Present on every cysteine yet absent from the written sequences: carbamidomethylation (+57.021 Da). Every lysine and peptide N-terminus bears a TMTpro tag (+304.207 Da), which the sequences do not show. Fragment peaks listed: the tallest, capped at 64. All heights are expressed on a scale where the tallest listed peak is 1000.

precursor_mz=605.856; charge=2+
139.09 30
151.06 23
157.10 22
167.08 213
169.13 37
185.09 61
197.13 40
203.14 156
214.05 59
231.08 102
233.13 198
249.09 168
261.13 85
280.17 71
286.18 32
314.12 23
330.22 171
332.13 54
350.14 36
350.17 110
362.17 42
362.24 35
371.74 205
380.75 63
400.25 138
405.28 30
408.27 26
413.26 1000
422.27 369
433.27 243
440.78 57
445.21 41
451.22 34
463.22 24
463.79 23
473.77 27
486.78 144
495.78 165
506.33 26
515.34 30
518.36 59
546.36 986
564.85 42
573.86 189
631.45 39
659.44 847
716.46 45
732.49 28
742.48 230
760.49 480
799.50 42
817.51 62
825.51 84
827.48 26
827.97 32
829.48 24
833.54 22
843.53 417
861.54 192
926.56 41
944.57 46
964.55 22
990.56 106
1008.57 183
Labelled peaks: 203.14 (y2+) | 231.08 (internal TM(+15.99)-H2O) | 233.13 (internal M(+15.99)L-CO) | 249.09 (internal TM(+15.99)) | 261.13 (internal M(+15.99)L) | 286.18 (y3-CH4SO+) | 332.13 (internal TTM(+15.99)-H2O) | 350.14 (internal TTM(+15.99)) | 350.17 (y3+) | 362.17 (internal TM(+15.99)L) | 362.24 (b1+) | 405.28 (a2+) | 433.27 (b2+) | 451.22 (y4+) | 463.22 (internal LTTM(+15.99)) | 518.36 (a3+) | 546.36 (b3+) | 573.86 (parent-CH4SO++) | 631.45 (a4+) | 659.44 (b4+) | 732.49 (a5+) | 742.48 (b5-H2O+) | 760.49 (b5+) | 833.54 (a6+) | 843.53 (b6-H2O+) | 861.54 (b6+) | 944.57 (b7-CH4SO+) | 990.56 (b7-H2O+) | 1008.57 (b7+)
Interpretation: GAILTTM(+15.99)LA
Certainty: almost certain
PTMs: oxidation on M7; Molecular formula: C47[13C]7H96N10[15N]2O16S; Calculated monoisotopic mass: 1209.6964 Da; Termini: one end was not made by the enzyme; Order taken from the database: L8-A9

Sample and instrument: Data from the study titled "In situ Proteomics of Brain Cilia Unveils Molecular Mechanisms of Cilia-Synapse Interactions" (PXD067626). Biological source: Mus musculus. Proximity biotinylation with an Arl13b-TurboID knock-in mouse was used to map the proteome of primary cilia in brain and compare it with kidney cilia. Streptavidin-enriched biotinylated proteins from TurboID and control tissues were quantified by multiplexed TMTpro proteomics after high-pH fractionation. Streptavidin bead enrichment of biotinylated proteins, on-bead trypsin digestion, TMTpro labelling, pooling, high-pH reversed-phase fractionation (6 or 12 fractions); nanoLC on Accucore C18 with FAIMS on Orbitrap Exploris 480 or Ascend, HCD MS2. Enzyme used for proteolysis: trypsin. Fragmentation by HCD.